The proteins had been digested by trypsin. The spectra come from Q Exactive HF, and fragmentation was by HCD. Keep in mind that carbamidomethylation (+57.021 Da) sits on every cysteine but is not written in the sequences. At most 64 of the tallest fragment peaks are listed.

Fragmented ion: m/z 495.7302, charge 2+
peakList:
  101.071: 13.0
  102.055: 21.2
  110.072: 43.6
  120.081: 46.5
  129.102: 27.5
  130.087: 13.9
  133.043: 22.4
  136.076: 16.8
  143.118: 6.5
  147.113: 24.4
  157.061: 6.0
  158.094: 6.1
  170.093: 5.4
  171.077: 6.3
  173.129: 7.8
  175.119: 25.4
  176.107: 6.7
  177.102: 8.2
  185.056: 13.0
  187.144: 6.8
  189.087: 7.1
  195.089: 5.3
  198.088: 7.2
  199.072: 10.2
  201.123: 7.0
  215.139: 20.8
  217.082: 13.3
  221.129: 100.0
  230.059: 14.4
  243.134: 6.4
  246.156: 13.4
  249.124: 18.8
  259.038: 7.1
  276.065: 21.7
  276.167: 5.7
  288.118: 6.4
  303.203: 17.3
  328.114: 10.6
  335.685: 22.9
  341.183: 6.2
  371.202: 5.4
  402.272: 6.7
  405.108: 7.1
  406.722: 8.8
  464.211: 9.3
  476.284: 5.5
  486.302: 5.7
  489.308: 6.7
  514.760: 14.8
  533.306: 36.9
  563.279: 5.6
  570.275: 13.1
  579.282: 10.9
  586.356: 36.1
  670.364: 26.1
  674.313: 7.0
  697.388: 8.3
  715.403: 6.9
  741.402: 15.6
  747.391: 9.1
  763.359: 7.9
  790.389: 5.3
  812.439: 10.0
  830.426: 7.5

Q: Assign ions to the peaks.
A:
102.055  E immonium
129.102  y1-H2O
130.087  y1-NH3
133.043  a1
147.113  y1
276.065  b2
303.203  y3
402.272  y4
405.108  b3
489.308  y5
586.356  y6
697.388  y7-H2O
715.403  y7
830.426  y8

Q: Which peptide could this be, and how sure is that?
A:
  CDEPSVGVK | 0.99